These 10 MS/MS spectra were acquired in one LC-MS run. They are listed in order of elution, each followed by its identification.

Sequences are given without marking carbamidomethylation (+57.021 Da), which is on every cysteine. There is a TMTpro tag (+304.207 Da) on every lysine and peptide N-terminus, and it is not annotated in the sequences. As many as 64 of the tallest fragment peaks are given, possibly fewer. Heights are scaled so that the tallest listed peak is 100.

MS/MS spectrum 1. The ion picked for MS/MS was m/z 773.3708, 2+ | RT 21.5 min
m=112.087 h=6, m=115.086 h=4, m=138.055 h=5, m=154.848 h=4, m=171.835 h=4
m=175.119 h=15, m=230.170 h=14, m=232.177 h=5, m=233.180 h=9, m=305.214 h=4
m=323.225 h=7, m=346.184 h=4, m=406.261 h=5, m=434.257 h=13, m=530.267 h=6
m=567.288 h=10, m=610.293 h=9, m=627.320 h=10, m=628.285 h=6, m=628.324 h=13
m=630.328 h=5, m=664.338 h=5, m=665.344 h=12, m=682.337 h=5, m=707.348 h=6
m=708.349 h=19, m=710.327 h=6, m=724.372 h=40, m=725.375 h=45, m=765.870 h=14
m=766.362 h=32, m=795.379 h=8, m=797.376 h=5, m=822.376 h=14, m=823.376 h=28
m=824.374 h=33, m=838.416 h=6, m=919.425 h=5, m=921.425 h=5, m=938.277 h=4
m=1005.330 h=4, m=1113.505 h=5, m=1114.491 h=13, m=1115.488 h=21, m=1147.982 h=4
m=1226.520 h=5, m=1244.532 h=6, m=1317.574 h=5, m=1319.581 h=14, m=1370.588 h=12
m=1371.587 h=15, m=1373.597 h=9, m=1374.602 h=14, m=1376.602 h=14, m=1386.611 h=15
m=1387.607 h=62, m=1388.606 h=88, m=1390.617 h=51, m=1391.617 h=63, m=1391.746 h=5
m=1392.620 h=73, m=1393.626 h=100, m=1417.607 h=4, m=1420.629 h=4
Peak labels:
175.119 y1
346.184 y4
530.267 y6
627.320 y7
724.372 y8
838.416 y9
434.257 b1
822.376 b4
919.425 b5
610.293 y7-NH3
707.348 y8-NH3
406.261 a1
112.087 imm R-NH3
305.214 tag ion
Peptide candidates:
1. ECNNPPPSGGGR [0.90]
Chemical formula: C56[13C]7H101N19[15N]2O22S
Backbone bonds with an ion: 7 of 11
Taxon: Homo sapiens

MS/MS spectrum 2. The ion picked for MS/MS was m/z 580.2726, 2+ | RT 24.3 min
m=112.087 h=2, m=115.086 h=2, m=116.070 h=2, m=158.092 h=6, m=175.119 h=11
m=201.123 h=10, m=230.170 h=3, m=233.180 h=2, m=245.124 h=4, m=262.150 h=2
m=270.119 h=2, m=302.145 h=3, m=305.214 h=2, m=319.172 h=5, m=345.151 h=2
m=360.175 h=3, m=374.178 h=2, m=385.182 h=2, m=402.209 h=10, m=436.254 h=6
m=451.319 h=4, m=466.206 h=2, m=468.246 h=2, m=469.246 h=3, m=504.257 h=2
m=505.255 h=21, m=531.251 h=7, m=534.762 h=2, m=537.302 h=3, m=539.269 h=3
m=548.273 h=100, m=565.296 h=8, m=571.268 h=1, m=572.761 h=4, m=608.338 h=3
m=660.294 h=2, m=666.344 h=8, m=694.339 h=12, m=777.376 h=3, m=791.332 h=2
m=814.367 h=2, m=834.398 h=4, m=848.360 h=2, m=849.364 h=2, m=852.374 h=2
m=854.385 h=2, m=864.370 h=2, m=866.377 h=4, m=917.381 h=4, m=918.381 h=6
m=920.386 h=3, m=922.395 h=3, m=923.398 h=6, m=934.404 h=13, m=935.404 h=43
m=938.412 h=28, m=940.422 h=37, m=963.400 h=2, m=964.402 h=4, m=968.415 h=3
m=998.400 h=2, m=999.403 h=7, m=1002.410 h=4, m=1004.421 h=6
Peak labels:
175.119 y1
262.150 y2
319.172 y3
466.206 y4
436.254 b1
565.296 b2
694.339 b3
158.092 y1-NH3
245.124 y2-NH3
302.145 y3-NH3
402.209 y4-CH4SO
531.251 y5-CH4SO
660.294 y6-CH4SO
777.376 b4-CH4SO
834.398 b5-CH4SO
537.302 a2
666.344 a3
548.273 precursor-CH4SO++
571.268 precursor-H2O++
112.087 imm R-NH3
305.214 tag ion
Peptide candidates:
1. MEEM(ox)GSR [0.99]
Chemical formula: C39[13C]7H79N11[15N]2O17S2
Backbone bonds with an ion: 6 of 6
Taxon: Homo sapiens

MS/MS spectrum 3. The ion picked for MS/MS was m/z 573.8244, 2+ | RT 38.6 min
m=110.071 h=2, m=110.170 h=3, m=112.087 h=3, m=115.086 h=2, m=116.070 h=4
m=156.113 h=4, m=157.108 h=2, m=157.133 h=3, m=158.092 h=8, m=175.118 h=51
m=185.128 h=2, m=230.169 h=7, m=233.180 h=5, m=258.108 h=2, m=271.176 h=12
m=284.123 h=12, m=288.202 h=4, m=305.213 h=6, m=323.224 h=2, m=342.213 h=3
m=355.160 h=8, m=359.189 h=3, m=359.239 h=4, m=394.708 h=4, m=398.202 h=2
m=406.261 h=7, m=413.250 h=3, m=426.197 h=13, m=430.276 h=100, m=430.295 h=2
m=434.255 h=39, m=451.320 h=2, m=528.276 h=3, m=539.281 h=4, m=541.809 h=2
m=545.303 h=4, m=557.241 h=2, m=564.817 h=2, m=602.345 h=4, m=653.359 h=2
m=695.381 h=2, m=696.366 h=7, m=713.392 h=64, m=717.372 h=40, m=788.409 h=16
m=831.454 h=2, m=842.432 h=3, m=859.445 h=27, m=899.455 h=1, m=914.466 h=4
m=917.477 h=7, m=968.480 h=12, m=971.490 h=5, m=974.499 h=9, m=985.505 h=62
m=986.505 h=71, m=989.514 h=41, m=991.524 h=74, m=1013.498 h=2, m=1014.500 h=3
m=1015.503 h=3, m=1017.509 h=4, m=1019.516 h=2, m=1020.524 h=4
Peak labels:
175.118 y1
288.202 y2
359.239 y3
430.276 y4
545.303 y5
713.392 y7
434.255 b1
602.345 b3
717.372 b4
788.409 b5
859.445 b6
157.108 y1-H2O
158.092 y1-NH3
271.176 y2-NH3
342.213 y3-NH3
413.250 y4-NH3
528.276 y5-NH3
695.381 y7-H2O
696.366 y7-NH3
406.261 a1
831.454 a6
564.817 precursor-H2O++
157.133 internal-AI-CO
185.128 internal-AI
258.108 internal-ADA
284.123 internal-PAD
355.160 internal-PADA
426.197 internal-PADAA
539.281 internal-PADAAI
112.087 imm R-NH3
305.213 tag ion
Peptide candidates:
1. EPADAAIR [0.99]
Chemical formula: C43[13C]7H84N12[15N]2O16
Backbone bonds with an ion: 6 of 7
Taxon: Homo sapiens

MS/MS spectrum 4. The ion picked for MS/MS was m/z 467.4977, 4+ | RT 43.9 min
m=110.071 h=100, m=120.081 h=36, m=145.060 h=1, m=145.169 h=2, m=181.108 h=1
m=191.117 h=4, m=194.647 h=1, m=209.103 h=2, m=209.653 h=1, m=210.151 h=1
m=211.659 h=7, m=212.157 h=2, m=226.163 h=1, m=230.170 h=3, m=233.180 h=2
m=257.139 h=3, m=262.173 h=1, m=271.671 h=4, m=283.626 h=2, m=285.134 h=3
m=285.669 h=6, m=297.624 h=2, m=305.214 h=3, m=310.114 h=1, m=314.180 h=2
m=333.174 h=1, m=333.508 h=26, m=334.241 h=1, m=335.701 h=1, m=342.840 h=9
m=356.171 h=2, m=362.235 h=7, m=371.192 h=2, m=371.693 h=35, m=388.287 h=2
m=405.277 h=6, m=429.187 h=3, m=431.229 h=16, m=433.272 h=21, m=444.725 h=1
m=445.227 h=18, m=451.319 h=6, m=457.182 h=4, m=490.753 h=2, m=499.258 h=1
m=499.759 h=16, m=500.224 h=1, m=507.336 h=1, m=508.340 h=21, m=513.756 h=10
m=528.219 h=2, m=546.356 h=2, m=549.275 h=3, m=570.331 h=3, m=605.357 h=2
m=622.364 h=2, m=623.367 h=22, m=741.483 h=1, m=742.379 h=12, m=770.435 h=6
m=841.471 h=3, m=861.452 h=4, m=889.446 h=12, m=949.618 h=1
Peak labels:
451.319 y1
226.163 y1++
508.340 y2
623.367 y3
770.435 y4
841.471 y5
362.235 b1
433.272 b2
570.331 b3
285.669 b3++
314.180 b4++
742.379 b5
371.693 b5++
889.446 b6
445.227 b6++
513.756 b7++
342.840 b7+++
549.275 b8++
605.357 y3-H2O
334.241 a1
405.277 a2
861.452 a6
181.108 internal-AH-CO
209.103 internal-AH
257.139 internal-FH-CO
285.134 internal-FH
310.114 internal-HGD
356.171 internal-FHA
457.182 internal-HGDF
110.071 imm H
120.081 imm F
305.214 tag ion
Peptide candidates:
1. GAHGDFHAFDGK [0.99]
Chemical formula: C72[13C]14H125N19[15N]4O23
Backbone bonds with an ion: 11 of 11
Taxon: Homo sapiens

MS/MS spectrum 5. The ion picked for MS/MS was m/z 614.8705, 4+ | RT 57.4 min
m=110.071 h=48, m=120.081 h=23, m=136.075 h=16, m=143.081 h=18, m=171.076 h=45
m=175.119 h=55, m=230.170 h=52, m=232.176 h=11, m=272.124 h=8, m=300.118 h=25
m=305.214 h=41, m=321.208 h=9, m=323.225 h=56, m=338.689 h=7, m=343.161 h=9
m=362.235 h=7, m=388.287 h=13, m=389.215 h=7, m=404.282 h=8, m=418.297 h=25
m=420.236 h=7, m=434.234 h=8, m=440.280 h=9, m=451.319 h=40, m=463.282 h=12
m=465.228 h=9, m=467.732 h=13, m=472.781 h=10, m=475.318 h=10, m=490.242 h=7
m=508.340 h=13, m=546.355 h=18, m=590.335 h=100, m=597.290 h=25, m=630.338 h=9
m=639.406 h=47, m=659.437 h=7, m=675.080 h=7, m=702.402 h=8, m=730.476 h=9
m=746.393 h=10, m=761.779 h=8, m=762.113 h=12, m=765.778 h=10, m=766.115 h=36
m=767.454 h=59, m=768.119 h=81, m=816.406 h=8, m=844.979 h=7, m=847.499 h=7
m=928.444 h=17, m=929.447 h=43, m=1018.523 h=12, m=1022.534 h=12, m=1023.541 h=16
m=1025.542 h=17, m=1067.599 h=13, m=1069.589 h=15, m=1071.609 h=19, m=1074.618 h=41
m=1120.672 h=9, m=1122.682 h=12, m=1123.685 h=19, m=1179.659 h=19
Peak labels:
175.119 y1
434.234 y4
1179.659 y8
590.335 y8++
418.297 b1
475.318 b2
546.355 b3
659.437 b4
730.476 b5
639.406 b7++
675.080 b11+++
305.214 tag ion
Peptide candidates:
1. LGAIAKDPKSETGTR [0.99]
Chemical formula: C89[13C]21H189N23[15N]6O32
Backbone bonds with an ion: 8 of 14
Taxon: Homo sapiens

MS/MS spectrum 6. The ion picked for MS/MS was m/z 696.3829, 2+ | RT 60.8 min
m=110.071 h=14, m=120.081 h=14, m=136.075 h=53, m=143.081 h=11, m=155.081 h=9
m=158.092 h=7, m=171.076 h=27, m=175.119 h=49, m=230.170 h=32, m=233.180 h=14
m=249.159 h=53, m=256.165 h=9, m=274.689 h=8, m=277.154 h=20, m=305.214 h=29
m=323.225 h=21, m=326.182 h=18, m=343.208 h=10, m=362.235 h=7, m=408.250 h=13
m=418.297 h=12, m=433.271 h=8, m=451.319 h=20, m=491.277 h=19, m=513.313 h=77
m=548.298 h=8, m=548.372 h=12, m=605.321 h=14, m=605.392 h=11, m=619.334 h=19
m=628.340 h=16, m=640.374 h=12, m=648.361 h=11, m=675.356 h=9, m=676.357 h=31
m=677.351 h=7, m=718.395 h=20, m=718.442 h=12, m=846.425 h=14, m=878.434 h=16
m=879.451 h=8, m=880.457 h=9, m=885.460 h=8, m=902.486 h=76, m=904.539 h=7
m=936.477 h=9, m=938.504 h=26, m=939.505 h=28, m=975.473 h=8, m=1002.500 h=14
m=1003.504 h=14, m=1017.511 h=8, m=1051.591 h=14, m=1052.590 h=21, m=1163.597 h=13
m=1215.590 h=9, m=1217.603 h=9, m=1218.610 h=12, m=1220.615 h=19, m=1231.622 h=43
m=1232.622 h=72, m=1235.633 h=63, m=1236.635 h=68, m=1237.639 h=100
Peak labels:
175.119 y1
343.208 y3
513.313 y5
628.340 y6
418.297 b1
879.451 b5
936.477 b6
158.092 y1-NH3
326.182 y3-NH3
305.214 tag ion
Peptide candidates:
1. ICSVDGIPAR [0.90]
Chemical formula: C53[13C]7H103N15[15N]2O18S
Backbone bonds with an ion: 6 of 9
Taxon: Homo sapiens

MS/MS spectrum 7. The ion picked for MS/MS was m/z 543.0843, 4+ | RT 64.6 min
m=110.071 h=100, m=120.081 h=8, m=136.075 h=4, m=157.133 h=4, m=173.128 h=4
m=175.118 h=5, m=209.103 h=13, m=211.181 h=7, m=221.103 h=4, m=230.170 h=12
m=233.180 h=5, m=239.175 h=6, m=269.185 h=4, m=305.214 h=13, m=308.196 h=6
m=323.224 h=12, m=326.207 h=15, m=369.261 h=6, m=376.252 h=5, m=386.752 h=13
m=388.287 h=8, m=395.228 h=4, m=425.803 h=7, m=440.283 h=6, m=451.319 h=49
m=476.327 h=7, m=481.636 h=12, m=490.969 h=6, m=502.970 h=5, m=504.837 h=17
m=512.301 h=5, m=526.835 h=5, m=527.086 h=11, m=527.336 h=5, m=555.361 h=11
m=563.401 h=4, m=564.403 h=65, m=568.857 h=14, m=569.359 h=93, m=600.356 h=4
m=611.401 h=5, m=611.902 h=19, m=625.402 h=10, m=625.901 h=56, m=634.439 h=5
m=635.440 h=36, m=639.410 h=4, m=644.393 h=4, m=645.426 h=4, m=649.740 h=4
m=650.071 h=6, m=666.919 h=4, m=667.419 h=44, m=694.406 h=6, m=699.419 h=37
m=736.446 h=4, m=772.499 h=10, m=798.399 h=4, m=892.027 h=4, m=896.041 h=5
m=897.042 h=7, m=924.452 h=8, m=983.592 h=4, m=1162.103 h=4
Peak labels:
451.319 y1
564.403 y2
635.440 y3
772.499 y4
386.752 y4++
369.261 b1++
425.803 b2++
476.327 b3++
504.837 b4++
569.359 b5++
625.901 b6++
699.419 b7++
512.301 b8+++
527.086 precursor-CH4SO++++
209.103 internal-HA
110.071 imm H
305.214 tag ion
527.336 precursor-CH4SO++++ M+1
Peptide candidates:
1. KITGEIM(ox)HALK [0.99]
Chemical formula: C79[13C]21H172N18[15N]6O25S
Backbone bonds with an ion: 10 of 10
Taxon: Homo sapiens

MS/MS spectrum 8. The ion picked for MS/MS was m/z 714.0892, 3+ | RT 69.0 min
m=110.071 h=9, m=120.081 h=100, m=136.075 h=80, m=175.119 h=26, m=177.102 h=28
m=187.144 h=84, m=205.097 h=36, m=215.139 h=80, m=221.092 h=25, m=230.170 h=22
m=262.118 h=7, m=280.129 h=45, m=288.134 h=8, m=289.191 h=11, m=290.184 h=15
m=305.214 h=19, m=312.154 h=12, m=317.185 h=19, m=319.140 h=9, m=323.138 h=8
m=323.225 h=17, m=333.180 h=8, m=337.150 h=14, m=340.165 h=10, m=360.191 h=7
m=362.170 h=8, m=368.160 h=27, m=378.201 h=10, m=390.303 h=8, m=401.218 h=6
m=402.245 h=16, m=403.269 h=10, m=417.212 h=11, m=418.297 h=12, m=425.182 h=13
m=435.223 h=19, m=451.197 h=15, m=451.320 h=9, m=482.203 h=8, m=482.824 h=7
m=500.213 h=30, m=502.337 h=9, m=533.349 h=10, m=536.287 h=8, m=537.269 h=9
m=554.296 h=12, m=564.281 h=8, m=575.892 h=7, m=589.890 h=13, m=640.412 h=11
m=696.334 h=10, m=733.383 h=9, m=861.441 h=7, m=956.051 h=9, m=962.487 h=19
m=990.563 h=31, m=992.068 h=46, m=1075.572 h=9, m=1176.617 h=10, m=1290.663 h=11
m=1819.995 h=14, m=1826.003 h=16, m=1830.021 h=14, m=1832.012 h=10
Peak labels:
175.119 y1
402.245 y3
733.383 y6
861.441 y7
962.487 y8
1075.572 y9
1176.617 y10
1290.663 y11
418.297 b1
482.824 b3++
533.349 b4++
589.890 b5++
640.412 b6++
390.303 a1
305.214 tag ion
Peptide candidates:
1. LKNTLTQTTENLR [0.90]
Chemical formula: C80[13C]14H164N22[15N]4O29
Backbone bonds with an ion: 9 of 12
Taxon: Homo sapiens

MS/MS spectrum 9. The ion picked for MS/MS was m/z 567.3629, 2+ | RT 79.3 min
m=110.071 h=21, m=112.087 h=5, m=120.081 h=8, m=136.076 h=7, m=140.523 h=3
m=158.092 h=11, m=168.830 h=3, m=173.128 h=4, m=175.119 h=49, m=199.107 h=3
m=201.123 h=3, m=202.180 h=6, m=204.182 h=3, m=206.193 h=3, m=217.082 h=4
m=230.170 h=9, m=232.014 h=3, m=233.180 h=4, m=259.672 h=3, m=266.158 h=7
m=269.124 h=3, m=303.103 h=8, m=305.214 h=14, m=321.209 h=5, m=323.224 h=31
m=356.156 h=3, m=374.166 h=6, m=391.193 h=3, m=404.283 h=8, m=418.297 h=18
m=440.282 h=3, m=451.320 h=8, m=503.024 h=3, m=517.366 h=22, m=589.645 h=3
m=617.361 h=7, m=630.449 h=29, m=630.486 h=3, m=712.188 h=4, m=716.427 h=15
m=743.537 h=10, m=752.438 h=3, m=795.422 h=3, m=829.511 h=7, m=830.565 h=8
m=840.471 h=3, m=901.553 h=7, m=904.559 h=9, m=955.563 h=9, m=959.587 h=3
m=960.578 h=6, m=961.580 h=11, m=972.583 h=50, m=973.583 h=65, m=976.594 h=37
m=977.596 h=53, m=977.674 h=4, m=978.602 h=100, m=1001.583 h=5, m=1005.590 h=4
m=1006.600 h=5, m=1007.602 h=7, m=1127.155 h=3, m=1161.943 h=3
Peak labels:
175.119 y1
391.193 y3
617.361 y5
716.427 y6
418.297 b1
517.366 b2
630.449 b3
743.537 b4
830.565 b5
158.092 y1-NH3
374.166 y3-NH3
112.087 imm R-NH3
305.214 tag ion
Peptide candidates:
1. LVLLSER [0.95]
Chemical formula: C45[13C]7H93N11[15N]2O14
Backbone bonds with an ion: 6 of 6
Taxon: Homo sapiens

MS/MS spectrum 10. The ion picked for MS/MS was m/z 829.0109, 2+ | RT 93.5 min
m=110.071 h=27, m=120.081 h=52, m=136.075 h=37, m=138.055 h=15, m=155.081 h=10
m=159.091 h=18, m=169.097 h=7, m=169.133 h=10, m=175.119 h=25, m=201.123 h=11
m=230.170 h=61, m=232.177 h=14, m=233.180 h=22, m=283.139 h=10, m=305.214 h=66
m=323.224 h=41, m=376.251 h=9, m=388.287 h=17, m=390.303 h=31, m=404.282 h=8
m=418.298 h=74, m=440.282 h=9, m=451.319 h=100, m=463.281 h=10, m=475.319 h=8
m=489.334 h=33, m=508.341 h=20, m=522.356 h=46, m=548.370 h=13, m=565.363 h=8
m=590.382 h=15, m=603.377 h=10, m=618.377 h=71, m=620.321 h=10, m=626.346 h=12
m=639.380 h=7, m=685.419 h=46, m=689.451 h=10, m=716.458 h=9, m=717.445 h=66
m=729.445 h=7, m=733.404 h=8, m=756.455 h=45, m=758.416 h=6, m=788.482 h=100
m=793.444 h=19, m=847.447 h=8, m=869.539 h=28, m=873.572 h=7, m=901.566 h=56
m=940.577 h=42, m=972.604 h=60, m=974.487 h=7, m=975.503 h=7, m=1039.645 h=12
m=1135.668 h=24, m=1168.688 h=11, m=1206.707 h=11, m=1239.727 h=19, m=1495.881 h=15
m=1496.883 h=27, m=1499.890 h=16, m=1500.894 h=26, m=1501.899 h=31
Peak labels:
451.319 y1
522.356 y2
685.419 y3
756.455 y4
869.539 y5
940.577 y6
1039.645 y7
1168.688 y8
1239.727 y9
418.298 b1
489.334 b2
618.377 b3
717.445 b4
788.482 b5
901.566 b6
972.604 b7
1135.668 b8
1206.707 b9
390.303 a1
590.382 a3
689.451 a4
873.572 a6
136.075 imm Y
305.214 tag ion
Peptide candidates:
1. LAEVALAYAK [0.99]
Chemical formula: C65[13C]14H131N13[15N]4O20
Backbone bonds with an ion: 9 of 9
Taxon: Homo sapiens

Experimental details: Sample species: Homo sapiens. Digest: trypsin. Mass spectrometer Orbitrap Exploris 480, fragmentation HCD.